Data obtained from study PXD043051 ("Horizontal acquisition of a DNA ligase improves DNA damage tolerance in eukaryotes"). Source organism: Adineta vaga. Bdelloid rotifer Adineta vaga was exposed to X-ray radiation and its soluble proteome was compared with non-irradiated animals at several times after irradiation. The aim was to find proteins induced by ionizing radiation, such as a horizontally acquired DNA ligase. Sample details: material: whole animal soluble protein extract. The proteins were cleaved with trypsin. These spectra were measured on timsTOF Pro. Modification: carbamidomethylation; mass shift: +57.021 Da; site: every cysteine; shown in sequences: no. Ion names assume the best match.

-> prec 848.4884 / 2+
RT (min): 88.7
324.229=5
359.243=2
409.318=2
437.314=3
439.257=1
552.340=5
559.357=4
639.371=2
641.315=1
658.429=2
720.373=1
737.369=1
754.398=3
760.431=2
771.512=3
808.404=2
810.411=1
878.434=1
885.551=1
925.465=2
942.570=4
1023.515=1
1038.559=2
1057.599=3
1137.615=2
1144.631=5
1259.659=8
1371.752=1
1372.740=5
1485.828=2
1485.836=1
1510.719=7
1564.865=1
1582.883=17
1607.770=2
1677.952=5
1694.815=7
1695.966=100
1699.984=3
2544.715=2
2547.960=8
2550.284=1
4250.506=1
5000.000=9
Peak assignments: 359.243 = y(3) | 559.357 = y(5) | 658.429 = y(6) | 771.512 = y(7) | 885.551 = y(8) | 942.570 = y(9) | 1057.599 = y(10) | 1144.631 = y(11) | 1259.659 = y(12) | 1372.740 = y(13) | 1485.828 = y(14) | 1582.883 = y(15) | 324.229 = b(3) | 437.314 = b(4) | 552.340 = b(5) | 639.371 = b(6) | 754.398 = b(7) | 925.465 = b(9) | 1038.559 = b(10) | 1137.615 = b(11) | 1564.865 = y(15)-H2O | 409.318 = a(4) | 1695.966 = parent | 439.257 = int(PILD) | 641.315 = int(PILDSD)
Peptide: LPILDSDGNLVSLIAR - toss-up; or LPIIDSDGNLVSLIAR - toss-up
Observed mass: 1694.962 Da